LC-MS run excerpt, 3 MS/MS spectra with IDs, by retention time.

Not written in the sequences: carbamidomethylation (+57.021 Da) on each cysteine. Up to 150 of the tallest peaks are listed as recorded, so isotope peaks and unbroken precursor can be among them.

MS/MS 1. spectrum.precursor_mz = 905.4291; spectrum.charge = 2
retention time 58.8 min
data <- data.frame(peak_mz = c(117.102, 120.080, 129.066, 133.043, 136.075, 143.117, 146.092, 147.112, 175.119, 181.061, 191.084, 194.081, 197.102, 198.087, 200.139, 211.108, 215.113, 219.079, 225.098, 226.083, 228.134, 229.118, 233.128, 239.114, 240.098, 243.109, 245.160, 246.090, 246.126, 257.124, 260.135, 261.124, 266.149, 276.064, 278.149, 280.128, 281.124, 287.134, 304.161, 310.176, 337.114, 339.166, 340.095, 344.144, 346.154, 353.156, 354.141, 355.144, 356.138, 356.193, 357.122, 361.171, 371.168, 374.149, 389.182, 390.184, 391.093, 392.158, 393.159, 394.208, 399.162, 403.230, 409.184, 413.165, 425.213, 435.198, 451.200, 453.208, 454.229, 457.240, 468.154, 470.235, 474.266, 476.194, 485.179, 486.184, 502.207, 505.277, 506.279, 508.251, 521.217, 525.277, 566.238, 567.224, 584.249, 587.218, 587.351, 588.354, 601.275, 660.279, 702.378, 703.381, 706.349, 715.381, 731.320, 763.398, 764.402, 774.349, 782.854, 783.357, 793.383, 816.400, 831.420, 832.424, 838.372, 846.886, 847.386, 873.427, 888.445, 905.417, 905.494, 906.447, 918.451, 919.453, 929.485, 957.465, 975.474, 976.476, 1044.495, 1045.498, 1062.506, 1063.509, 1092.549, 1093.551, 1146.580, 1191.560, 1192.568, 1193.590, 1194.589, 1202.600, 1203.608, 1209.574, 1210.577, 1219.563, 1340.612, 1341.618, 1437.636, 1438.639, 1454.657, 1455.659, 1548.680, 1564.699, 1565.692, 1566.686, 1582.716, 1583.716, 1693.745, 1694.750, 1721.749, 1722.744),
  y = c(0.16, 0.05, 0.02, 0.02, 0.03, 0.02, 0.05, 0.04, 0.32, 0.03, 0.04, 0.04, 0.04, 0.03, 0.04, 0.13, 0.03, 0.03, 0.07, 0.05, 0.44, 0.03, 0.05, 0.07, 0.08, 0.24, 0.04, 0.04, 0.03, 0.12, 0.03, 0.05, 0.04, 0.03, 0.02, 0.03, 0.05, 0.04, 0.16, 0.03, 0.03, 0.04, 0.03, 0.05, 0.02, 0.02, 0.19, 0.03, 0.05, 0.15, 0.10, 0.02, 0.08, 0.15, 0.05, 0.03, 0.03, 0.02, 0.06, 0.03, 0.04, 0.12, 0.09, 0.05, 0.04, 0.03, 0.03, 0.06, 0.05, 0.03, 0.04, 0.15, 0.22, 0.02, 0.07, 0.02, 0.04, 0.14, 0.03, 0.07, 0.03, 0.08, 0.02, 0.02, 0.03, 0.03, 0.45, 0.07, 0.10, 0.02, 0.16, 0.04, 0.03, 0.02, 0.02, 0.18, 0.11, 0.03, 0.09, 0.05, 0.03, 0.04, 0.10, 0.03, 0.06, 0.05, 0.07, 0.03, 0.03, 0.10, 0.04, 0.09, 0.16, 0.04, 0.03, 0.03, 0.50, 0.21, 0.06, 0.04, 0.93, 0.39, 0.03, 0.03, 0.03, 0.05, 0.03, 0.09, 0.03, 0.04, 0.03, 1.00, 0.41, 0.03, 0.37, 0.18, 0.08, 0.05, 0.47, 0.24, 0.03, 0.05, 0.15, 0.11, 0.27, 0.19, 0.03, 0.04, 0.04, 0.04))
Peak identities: y1 175.119, y2 304.161, y3 403.230, y4 474.266, y5 587.351, y6 702.378, y7 831.420, y8 918.451, y9 975.474, y10 1062.506, y11 1209.574, y12 1340.612, y13 1454.657, y14 1582.716, b2 228.134, b3 356.193, b4 470.235, b5 601.275, y2-NH3 287.134, y4-NH3 457.240, y9-H2O 957.465, y10-H2O 1044.495, y11-H2O 1191.560, y13-NH3 1437.636, y14-H2O 1564.699, y14-NH3 1565.692, y14-H2O++ 782.854, y15-NH3 1693.745, y15-H2O++ 846.886, b2-NH3 211.108, b3-NH3 339.166, b4-NH3 453.208, b5-NH3 584.249, b6-NH3 731.320, a2 200.139, internal-QN-CO 215.113, internal-DI 229.118, internal-QN 243.109, internal-NM 246.090, internal-QQ 257.124, internal-QQN 371.168, internal-QNM 374.149, internal-NMF 393.159, internal-QQNM 502.207, internal-QNMF 521.217, immonium F 120.080, y5 iso1 588.354, y6 iso1 703.381, y14-H2O++ iso1 783.357, y7 iso1 832.424, y15-H2O++ iso1 847.386, y8 iso1 919.453, y9 iso1 976.476, y10-H2O iso1 1045.498, y10 iso1 1063.509, y11-H2O iso1 1192.568, y11 iso1 1210.577, y12 iso1 1341.618, y13-NH3 iso1 1438.639, y13 iso1 1455.659, y14-NH3 iso1 1566.686, y14 iso1 1583.716, y15-NH3 iso1 1694.750
Putative peptide: VQQNMFSGSEDIAVER
Match probability: 0.99

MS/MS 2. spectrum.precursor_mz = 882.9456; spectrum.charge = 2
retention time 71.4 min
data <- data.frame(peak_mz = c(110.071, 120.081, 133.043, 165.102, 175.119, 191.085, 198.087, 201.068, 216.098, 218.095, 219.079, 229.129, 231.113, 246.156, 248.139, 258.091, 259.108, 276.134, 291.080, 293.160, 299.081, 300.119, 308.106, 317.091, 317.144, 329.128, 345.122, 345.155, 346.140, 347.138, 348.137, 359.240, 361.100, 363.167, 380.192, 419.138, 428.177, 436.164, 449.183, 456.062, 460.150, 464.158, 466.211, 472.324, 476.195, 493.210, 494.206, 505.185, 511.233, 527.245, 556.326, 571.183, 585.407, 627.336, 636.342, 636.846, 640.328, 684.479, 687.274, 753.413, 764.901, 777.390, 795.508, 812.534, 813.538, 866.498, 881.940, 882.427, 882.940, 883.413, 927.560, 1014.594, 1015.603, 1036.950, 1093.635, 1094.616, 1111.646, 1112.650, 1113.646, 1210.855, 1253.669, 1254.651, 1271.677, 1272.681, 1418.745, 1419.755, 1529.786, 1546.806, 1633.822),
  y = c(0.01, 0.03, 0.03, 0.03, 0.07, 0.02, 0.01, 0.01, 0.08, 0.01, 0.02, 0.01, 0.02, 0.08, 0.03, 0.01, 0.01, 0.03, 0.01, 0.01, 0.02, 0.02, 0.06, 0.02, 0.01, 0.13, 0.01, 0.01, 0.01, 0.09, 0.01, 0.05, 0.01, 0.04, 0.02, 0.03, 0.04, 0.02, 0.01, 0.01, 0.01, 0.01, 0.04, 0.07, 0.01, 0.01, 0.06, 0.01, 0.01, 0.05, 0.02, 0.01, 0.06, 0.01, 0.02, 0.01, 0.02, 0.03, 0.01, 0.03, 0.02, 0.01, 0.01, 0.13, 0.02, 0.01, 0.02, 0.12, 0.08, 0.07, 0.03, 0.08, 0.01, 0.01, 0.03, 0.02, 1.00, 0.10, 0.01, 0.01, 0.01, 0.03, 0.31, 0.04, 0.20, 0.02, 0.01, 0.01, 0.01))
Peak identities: y1 175.119, y2 246.156, y3 359.240, y4 472.324, y5 585.407, y6 684.479, y7 812.534, y8 927.560, y9 1014.594, y10 1111.646, y10++ 556.326, y11 1271.677, y11++ 636.342, y12 1418.745, y13 1546.806, y14 1633.822, b2 219.079, b3 347.138, b4 494.206, y2-NH3 229.129, y7-NH3 795.508, y10-H2O 1093.635, y10-NH3 1094.616, y11-H2O 1253.669, y11-NH3 1254.651, y11-H2O++ 627.336, y13-NH3 1529.786, y13-H2O++ 764.901, b2-H2O 201.068, b3-H2O 329.128, b4-H2O 476.195, a2 191.085, a4 466.211, p++ 882.940, internal-SQ-H2O 198.087, internal-SQ 216.098, internal-QF-CO 248.139, internal-CP 258.091, internal-QF 276.134, internal-PSD 300.119, internal-FC 308.106, internal-CPS 345.122, internal-SQF-H2O 345.155, internal-SQF 363.167, internal-PSDQ 428.177, internal-QFC 436.164, internal-CPSD 460.150, internal-PSDQV 527.245, internal-PSDQVI 640.328, immonium F 120.081, immonium C(cam) 133.043, y11++ iso1 636.846, y7 iso1 813.538, y9 iso1 1015.603, y10 iso1 1112.650, y10 iso2 1113.646, y11 iso1 1272.681, y12 iso1 1419.755
Putative peptide: MSQFCPSDQVILIAR
Match probability: 0.99

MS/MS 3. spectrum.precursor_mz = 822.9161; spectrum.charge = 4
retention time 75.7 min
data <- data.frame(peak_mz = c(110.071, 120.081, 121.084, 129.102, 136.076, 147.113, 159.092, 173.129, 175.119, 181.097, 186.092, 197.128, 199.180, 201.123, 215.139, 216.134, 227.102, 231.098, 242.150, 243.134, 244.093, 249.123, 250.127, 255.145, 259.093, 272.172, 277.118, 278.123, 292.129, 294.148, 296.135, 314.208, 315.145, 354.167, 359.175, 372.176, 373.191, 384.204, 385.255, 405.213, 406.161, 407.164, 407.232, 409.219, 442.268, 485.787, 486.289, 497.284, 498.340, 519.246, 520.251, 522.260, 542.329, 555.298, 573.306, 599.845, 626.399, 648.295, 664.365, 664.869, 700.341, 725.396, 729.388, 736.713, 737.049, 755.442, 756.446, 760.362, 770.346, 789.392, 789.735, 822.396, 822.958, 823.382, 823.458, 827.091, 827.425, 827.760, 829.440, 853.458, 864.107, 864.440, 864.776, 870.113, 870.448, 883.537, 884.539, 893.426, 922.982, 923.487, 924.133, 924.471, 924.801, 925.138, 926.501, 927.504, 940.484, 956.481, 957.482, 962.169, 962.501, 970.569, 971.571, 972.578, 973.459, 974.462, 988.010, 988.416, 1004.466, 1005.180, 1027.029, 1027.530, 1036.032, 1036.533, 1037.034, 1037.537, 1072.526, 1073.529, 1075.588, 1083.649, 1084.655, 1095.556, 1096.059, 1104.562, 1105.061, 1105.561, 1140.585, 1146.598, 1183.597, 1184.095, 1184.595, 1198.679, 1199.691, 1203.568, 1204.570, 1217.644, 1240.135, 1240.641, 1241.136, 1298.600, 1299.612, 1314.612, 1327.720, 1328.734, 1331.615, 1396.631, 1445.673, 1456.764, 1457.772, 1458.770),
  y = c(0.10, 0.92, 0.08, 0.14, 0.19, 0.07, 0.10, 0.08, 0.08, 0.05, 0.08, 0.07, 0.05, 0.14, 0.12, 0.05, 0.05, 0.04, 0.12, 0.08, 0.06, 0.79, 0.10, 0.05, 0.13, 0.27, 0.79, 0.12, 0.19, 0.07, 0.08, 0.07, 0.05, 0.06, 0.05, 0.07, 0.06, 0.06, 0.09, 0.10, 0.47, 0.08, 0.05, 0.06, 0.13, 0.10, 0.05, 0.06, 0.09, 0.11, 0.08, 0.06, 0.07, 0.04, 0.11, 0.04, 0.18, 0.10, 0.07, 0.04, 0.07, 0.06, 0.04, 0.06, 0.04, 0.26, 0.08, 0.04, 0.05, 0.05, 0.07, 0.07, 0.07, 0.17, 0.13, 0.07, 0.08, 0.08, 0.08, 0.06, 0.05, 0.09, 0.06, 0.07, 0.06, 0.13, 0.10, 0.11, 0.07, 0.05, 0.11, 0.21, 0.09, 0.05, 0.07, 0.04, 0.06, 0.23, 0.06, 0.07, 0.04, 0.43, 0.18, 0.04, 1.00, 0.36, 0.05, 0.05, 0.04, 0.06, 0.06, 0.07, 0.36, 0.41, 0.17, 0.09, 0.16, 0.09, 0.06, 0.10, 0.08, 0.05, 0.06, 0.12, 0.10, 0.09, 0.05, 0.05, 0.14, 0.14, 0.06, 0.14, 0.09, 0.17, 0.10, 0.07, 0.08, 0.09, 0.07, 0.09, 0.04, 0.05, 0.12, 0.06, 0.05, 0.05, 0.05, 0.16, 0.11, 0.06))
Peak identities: y1 175.119, y2 272.172, y3 385.255, y4 498.340, y5 626.399, y6 755.442, y7 883.537, y7++ 442.268, y8 970.569, y8++ 485.787, y9 1083.649, y9++ 542.329, y10 1198.679, y10++ 599.845, y11 1327.720, y11++ 664.365, y12 1456.764, y16++ 922.982, y18++ 1036.032, y19++ 1104.562, y19+++ 736.713, y21++ 1183.597, y21+++ 789.392, y22++ 1240.135, y22+++ 827.091, y24+++ 924.133, b2 277.118, b3 406.161, b4 519.246, y2-NH3 255.145, y18-H2O++ 1027.029, y19-H2O++ 1095.556, b11-NH3 1298.600, a2 249.123, internal-LS-CO 173.129, internal-LS 201.123, internal-EL-CO 215.139, internal-SK 216.134, internal-PE 227.102, internal-EE-CO 231.098, internal-QL 242.150, internal-EL 243.134, internal-EE 259.093, internal-SAH-H2O 278.123, internal-YQ 292.129, internal-SAH 296.135, internal-EEL-H2O 354.167, internal-EEL 372.176, internal-LYQ 405.213, internal-LSAH 409.219, immonium H 110.071, immonium F 120.081, immonium Y 136.076, immonium F iso1 121.084, a2 iso1 250.127, b3 iso1 407.164, y8++ iso1 486.289, y11++ iso1 664.869, y19+++ iso1 737.049, y6 iso1 756.446, y22+++ iso1 827.425, y22+++ iso2 827.760, y7 iso1 884.539, y16++ iso1 923.487, y24+++ iso1 924.471, y24+++ iso2 924.801, y24+++ iso3 925.138, y8 iso1 971.571, y8 iso2 972.578, y18-H2O++ iso1 1027.530, y18++ iso1 1036.533, y18++ iso2 1037.034, y18++ iso3 1037.537, y9 iso1 1084.655, y19-H2O++ iso1 1096.059, y19++ iso1 1105.061, y19++ iso2 1105.561, y21++ iso1 1184.095, y21++ iso2 1184.595, y10 iso1 1199.691, y22++ iso1 1240.641, y22++ iso2 1241.136, b11-NH3 iso1 1299.612, y11 iso1 1328.734, y12 iso1 1457.772, y12 iso2 1458.770
Putative peptide: FEELYQLSAHPESTTVEEDISKEQLLPR
Match probability: 0.99

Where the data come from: The sample was prepared from Homo sapiens. Experimental condition: clinical group: histologically normal; time: adult; material: ovary; extract: SDS-PAGE gel protein fractionation; method: gel fractionation, LTQ Orbitrap Elite; fraction: 09. Digestion was done with trypsin. The method of fragmentation was HCD.